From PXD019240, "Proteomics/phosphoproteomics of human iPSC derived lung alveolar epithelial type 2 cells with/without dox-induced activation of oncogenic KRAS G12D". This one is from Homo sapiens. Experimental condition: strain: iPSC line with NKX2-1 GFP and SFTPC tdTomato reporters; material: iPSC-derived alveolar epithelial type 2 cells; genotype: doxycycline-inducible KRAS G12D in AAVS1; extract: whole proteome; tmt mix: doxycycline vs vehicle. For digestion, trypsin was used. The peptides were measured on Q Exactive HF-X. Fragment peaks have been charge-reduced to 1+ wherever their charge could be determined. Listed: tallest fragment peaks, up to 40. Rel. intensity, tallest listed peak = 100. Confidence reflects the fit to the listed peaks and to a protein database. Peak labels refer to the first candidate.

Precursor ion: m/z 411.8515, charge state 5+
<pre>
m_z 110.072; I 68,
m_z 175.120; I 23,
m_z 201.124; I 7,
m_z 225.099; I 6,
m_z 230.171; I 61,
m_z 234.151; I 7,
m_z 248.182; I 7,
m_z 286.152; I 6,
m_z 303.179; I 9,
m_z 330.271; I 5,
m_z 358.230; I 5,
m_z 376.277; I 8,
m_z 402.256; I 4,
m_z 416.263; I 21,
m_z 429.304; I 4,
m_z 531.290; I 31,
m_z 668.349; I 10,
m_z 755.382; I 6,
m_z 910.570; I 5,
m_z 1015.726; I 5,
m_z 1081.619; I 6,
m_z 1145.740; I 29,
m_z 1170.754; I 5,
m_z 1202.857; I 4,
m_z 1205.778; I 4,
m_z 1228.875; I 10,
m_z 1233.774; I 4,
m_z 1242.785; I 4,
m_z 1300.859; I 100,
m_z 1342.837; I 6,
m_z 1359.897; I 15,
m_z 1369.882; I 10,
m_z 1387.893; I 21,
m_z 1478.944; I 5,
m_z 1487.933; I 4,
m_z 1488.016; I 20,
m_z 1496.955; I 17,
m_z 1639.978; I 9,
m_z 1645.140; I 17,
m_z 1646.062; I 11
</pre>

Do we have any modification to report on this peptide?
Modified: yes (a TMT 6/10/11-plex tag on the N-terminus, a TMT 6/10/11-plex tag on K1 and a TMT 6/10/11-plex tag on K3).

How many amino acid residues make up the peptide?
12 residues in total.

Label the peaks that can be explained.
175.120 y1, 303.179 y2, 416.263 y3, 531.290 y4, 668.349 y5, 755.382 y6, 1015.726 b3, 1300.859 b6, 1387.893 b7, 1639.978 b9, 286.152 y2-17, 1369.882 b7-18, 1359.897 a7, 225.099 int. SH, 429.304 int. AK[TMT6plex], 110.072 imm. H, 230.171 cleaved tag

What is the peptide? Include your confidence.
[TMT6plex]-K[TMT6plex]AK[TMT6plex]LGDSHDLQR
Reliability: firm, 99%
Alternatives: -

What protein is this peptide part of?
Spectrin alpha chain, non-erythrocytic 1 (SPTAN1, Q13813), residues 1332 to 1343.

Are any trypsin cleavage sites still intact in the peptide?
Cleavage was missed after K1 and K3, for a total of 2.